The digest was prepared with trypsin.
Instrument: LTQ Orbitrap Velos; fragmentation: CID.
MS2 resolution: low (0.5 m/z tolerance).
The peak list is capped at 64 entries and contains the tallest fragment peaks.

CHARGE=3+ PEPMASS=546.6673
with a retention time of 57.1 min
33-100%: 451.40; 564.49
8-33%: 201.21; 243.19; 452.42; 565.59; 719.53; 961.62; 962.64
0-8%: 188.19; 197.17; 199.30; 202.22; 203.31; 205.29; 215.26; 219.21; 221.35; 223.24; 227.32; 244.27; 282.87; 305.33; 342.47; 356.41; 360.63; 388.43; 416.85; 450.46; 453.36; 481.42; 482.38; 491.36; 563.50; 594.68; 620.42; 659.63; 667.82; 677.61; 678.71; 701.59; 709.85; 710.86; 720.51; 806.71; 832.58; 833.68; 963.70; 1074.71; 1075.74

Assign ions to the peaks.
  451.40 y1 +K(+304.21)
  564.49 y2 +L
  677.61 y3 +I
  806.71 y4 +E
  620.42 b3 +(+304.21)-ADE
  719.53 b4 +V
  832.58 b5 +L
  416.85 b5^2
  961.62 b6 +E
  481.42 b6^2
  1074.71 b7 +I
  594.68 b8^2 +L
  452.42 y1 13C
  565.59 y2 13C
  678.71 y3 13C
  720.51 b4 13C
  833.68 b5 13C
  962.64 b6 13C
  1075.74 b7 13C

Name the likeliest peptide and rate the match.
1. (+304.21)-ADEVLEILK(+304.21), 0.99

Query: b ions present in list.
b3, b4, b5, b6, b7 and b8.

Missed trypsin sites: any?
Count: 0.

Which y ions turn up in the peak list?
y1, y2, y3 and y4.